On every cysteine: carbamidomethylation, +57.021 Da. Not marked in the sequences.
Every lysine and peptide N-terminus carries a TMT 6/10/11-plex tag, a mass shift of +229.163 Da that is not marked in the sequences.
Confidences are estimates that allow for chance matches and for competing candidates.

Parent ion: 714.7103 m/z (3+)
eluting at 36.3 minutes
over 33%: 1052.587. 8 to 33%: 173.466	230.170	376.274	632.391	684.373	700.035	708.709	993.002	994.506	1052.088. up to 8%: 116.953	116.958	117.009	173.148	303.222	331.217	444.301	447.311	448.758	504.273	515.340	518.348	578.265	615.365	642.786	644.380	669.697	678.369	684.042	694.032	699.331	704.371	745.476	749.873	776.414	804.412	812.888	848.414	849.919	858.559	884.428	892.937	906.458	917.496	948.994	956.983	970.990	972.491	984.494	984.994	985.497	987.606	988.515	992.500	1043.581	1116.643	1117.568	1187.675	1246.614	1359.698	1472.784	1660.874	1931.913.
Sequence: TIAECLAEELINAAK with a calcium ion in place of two protons (+37.947 Da); the site is not settled (0.90)
Protein: 40S ribosomal protein s5-like protein (CTHT_0015350, G0S1Z0) | Location: 176-190
Fragment ions: whole tag (230.170); y1 (376.274); y4 (632.391); p-H2O+++ (708.709); b4 (644.380); b1 (331.217); y2 (447.311); y3 (518.348); b8 (1117.568); y5 (745.476); y14++ (906.458); b5 (804.412); y6 (858.559); y13++ (849.919); y4-NH3 (615.365); b6 (917.496); b2 (444.301); b3 (515.340); y7-H2O++ (504.273); a1 (303.222); a5 (776.414); y11++ (749.873)

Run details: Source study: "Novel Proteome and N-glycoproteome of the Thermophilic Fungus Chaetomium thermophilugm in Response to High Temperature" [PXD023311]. Sample organism: Thermochaetoides thermophila. Recorded for this sample: strain: CGMCC 3.17990; material: mycelium; medium: CCM medium; time: 3 days growth; temperature: 30, 50 and 55 °C mixed in one TMT set; fraction: 4. Proteolysis: trypsin. Fragment spectra were generated by HCD and measured on Q Exactive Plus.